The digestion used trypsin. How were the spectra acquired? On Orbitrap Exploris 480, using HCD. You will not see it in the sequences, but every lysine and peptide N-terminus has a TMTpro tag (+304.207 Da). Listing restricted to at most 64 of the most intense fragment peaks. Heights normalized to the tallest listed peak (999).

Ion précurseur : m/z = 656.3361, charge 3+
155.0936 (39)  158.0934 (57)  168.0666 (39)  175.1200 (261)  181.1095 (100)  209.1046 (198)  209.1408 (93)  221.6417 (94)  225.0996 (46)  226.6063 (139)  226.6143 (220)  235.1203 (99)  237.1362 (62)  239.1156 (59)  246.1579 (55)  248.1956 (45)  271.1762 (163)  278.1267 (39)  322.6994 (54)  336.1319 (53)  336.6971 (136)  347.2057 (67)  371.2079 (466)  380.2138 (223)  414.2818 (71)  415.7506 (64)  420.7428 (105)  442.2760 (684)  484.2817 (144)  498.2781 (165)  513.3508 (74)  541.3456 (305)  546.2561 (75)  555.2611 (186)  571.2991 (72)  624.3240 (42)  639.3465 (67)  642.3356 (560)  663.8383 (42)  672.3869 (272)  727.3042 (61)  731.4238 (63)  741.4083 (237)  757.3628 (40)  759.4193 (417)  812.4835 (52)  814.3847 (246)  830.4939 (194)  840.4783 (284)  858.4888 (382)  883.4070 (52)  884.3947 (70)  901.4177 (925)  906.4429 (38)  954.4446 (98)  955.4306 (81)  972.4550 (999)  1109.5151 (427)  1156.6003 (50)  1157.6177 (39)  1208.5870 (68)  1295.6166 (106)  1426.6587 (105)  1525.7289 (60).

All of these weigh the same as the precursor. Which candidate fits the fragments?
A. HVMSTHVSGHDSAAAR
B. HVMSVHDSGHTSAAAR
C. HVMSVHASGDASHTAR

C; HVMSVHASGDASHTAR. Series b and y, matched ions: 14 for A, 19 for B and 25 for C.

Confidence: 99%
Fragment ions:
158.0934,y1-17
175.1200,y1
181.1095,HA-28 internal
209.1046,HA internal
209.1408,VH-28 internal
221.6417,b1^2
225.0996,SH internal
237.1362,VH internal
239.1156,HT internal
246.1579,y2
271.1762,b2^2
336.6971,b3^2
347.2057,y3
371.2079,b4-18^2
380.2138,b4^2
414.2818,a1
420.7428,b5-18^2
442.2760,b1
498.2781,b6^2
513.3508,a2
541.3456,b2
546.2561,y11-18^2
555.2611,y11^2
571.2991,y5
624.3240,y6-18
642.3356,y6
672.3869,b3
731.4238,a4
741.4083,b4-18
757.3628,y7
759.4193,b4
814.3847,y8
830.4939,a5
840.4783,b5-18
858.4888,b5
883.4070,y9-18
884.3947,y9-17
901.4177,y9
954.4446,y10-18
955.4306,y10-17
972.4550,y10
1109.5151,y11
1208.5870,y12
1295.6166,y13
1426.6587,y14
1525.7289,y15